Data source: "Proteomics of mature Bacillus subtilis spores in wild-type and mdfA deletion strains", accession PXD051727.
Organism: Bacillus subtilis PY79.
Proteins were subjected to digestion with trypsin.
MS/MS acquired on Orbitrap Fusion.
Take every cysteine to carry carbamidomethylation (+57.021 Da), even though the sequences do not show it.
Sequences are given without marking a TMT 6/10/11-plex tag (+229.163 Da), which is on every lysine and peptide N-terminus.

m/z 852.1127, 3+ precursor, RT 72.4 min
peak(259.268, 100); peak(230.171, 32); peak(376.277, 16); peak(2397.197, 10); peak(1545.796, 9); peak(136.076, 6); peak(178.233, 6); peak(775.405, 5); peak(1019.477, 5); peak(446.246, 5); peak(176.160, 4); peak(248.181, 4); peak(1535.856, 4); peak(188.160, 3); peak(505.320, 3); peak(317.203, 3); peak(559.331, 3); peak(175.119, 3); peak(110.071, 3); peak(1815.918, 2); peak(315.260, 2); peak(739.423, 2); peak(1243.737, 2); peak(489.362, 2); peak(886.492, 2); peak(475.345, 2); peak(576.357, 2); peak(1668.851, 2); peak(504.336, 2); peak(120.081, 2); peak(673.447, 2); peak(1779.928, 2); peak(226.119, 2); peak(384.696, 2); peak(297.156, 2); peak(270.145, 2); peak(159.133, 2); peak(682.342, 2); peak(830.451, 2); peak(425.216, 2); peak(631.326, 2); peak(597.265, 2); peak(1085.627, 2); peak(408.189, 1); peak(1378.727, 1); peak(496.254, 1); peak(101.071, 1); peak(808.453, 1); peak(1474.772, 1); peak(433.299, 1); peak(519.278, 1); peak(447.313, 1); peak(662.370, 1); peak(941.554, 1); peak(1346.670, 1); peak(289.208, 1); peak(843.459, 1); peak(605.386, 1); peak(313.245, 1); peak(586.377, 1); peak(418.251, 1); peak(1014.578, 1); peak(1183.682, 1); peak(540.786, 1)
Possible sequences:
* SELTDEDYEKFYAEK, probability 99%
Modifications: only the fixed ones
Calculated monoisotopic mass: 2553.3095 Da
Share of listed intensity explained: 34%
Protein: Chaperone protein HtpG (htpG, P46208)
Species: Bacillus subtilis
Observed mass: 2553.316 Da
Identified fragments:
ion	m/z
imm F	120.08
imm Y	136.08
cleaved tag	230.17
a(1)	289.21
b(1)	317.20
y(1)	376.28
a(2)	418.25
b(2)	446.25
y(2)	505.32
b(3)	559.33
y(3)	576.36
y(4)	739.42
b(5)	775.41
y(5)	886.49
b(7)	1019.48
y(8)	1535.86
b(10)	1668.85
y(10)	1779.93
b(11)	1815.92